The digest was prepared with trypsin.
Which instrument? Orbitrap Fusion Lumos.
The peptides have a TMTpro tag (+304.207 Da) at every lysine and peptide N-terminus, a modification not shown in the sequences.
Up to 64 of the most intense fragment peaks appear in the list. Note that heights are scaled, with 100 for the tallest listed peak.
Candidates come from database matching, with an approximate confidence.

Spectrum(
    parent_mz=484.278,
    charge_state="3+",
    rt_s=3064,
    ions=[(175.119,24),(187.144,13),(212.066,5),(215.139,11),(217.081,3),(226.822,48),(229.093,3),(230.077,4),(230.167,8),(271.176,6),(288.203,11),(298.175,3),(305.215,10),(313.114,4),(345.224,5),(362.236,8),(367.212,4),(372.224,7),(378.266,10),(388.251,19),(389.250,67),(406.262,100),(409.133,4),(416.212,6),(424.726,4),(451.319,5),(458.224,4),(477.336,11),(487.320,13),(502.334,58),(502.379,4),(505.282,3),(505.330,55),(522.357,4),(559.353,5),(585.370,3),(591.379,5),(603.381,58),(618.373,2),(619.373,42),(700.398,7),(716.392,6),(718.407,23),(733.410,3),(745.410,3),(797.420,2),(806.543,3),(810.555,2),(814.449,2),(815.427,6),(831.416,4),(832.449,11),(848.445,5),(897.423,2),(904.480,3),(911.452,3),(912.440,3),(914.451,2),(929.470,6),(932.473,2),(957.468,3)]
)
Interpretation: TVNNDTLTIR 99%
PTMs: only the fixed ones
Share of listed intensity explained: 77%
Bond coverage: 9 of 9
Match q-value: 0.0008
Peak assignments: 175.119 y1, 187.144 int(TL-CO), 215.139 int(TL), 217.081 int(DT), 229.093 int(NN), 230.077 int(ND), 271.176 y2-NH3, 288.203 y2, 305.215 cleaved tag, 372.224 y3-NH3, 378.266 a1, 389.250 y3, 406.262 b1, 477.336 a2, 487.320 b2-H2O, 502.334 y4, 505.330 b2, 585.370 y5-H2O, 591.379 a3, 603.381 y5, 619.373 b3, 700.398 y6-H2O, 716.392 b4-NH3, 718.407 y6, 733.410 b4, 815.427 y7-NH3, 831.416 b5-NH3, 832.449 y7, 848.445 b5, 929.470 y8-NH3